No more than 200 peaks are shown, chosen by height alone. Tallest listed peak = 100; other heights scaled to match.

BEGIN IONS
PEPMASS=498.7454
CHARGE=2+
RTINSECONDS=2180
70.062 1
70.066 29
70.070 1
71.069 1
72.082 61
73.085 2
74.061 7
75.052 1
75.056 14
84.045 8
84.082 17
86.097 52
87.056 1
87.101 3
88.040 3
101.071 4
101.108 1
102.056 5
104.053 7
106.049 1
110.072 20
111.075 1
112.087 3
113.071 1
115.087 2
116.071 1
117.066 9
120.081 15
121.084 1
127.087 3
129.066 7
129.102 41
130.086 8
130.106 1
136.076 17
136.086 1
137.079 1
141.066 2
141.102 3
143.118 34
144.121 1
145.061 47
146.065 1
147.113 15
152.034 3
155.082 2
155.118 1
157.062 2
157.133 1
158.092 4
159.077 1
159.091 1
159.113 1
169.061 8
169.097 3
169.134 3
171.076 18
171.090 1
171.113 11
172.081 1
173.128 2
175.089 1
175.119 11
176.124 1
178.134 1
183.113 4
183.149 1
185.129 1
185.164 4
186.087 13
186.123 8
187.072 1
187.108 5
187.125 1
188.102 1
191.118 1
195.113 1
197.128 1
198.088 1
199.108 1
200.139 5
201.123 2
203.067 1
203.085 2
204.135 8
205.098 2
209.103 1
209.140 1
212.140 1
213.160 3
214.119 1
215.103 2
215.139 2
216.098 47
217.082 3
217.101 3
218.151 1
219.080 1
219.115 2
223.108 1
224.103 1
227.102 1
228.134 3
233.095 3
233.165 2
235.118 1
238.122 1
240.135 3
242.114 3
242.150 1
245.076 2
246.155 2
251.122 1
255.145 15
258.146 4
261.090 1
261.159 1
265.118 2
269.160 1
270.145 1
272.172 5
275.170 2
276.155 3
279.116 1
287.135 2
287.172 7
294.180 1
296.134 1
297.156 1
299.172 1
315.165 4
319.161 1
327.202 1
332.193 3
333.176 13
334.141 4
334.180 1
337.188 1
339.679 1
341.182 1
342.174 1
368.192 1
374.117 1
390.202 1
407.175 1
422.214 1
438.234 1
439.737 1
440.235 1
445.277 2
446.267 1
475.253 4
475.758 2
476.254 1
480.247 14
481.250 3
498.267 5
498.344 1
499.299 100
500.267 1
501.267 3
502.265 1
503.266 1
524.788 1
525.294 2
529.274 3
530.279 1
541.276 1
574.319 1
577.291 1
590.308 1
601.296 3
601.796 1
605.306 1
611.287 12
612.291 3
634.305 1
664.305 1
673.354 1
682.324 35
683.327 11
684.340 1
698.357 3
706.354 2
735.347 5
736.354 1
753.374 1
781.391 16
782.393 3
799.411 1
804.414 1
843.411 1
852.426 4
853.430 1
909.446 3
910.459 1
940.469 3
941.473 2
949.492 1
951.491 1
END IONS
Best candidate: SGAVAMFGEK
How sure: 0.99
PTMs: none
Molecular formula: C43H69N11O14S
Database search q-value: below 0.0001
From protein: Alanine--tRNA ligase (alaS, Q1D084)
Species: Myxococcus xanthus
Measured neutral mass: 995.476 Da
Residues whose order the peaks leave open: none
Assigned peaks:
- imm(V), 72.082
- b2, 145.061
- b3, 216.098
- y1-H2O, 129.102
- y6, 682.324
- imm(K-NH3), 84.082
- y7, 781.391
- y1, 147.113
- imm(F), 120.081
- y4, 480.247
- y3, 333.176
- y5, 611.287
- y6 13C, 683.327
- a2, 117.066
- y1-NH3, 130.086
- imm(E-H2O), 84.045
- a4, 287.172
- imm(M), 104.053
- imm(E), 102.056
- b4, 315.165
- y2-H2O, 258.146
- y8, 852.426
- int. FGE, 334.141
- int. GAV, 228.134
- y4 13C, 481.250
- y7 13C, 782.393
- y5 13C, 612.291
- y9, 909.446
- b3 13C, 217.101
- y2, 276.155
- imm(V) 13C, 73.085
- b7, 664.305
- b3-H2O, 198.088
- imm(K), 101.108
- int. AVA, 242.150
- int. GAVA, 299.172
- b4-H2O, 297.156
- y3 13C, 334.180
- a3, 188.102
- y1-H2O 13C, 130.106
- y8 13C, 853.430
- b5-H2O, 368.192
- imm(F) 13C, 121.084
- int. AMFG, 407.175
- b2 13C, 146.065

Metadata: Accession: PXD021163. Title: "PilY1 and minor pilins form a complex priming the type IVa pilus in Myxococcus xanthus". The sample derives from Myxococcus xanthus DK 1622. Conditions of this sample: strain: DK1622 derivative. Proteins were digested with trypsin. Recorded on Q Exactive.